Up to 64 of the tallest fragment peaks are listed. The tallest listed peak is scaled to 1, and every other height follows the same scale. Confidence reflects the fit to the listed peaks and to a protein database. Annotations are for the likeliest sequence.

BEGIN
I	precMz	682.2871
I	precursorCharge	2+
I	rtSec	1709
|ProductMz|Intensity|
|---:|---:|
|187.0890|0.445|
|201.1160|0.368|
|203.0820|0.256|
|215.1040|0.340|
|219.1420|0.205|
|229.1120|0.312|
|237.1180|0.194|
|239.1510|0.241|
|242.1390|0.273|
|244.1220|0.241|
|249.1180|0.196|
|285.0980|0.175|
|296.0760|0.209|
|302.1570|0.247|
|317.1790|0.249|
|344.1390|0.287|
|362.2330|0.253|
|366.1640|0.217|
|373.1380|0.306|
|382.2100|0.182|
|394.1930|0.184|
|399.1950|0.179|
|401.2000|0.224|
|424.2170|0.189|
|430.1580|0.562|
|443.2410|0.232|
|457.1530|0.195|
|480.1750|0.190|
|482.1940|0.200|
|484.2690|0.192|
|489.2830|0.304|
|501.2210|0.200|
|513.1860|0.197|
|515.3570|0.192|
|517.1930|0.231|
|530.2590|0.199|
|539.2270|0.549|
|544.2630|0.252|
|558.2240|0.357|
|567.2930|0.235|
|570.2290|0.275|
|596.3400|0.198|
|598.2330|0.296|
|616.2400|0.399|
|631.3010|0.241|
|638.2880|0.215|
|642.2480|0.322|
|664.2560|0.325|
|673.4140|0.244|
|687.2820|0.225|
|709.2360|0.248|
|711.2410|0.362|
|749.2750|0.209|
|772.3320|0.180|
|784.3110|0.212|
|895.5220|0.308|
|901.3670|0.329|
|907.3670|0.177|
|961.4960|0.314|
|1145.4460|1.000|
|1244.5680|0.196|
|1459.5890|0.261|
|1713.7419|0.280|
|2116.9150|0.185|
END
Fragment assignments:
mz,ion
430.1580,b(5)
616.2400,b(6) +W
687.2820,b(7) +A
901.3670,b(9) +DV
1145.4460,b(11) +ED
544.2630,y(5)-H2O
598.2330,b(6)-H2O
Ranked matches:
#1 GADDAWADVEDVT: good, 90%
Modifications: none | Mass error: +1.5 ppm | Cleavages seen: 5 of 12 | Source protein: Phosphatidylinositol-3,5-bisphosphate 3-phosphatase MTMR14 (MTMR14, Q8NCE2) | Residues the ladder does not order: G1-A5, D8-V9, E10-D11, V12-T13

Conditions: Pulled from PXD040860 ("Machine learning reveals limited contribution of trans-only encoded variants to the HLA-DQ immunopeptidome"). Material from Homo sapiens was analysed. Recorded for this sample: run type: fraction series; strain: IHW09084; material: HLA-homozygous B lymphoblastoid cells; medium: RPMI with 15% fetal bovine serum and sodium pyruvate; extract: HLA-DQ-bound peptides (SPVL3 antibody affinity eluate); fraction: RP-HPLC fraction 22. The peptides went into the measurement without being digested by a protease. Acquisition was done on TripleTOF 5600.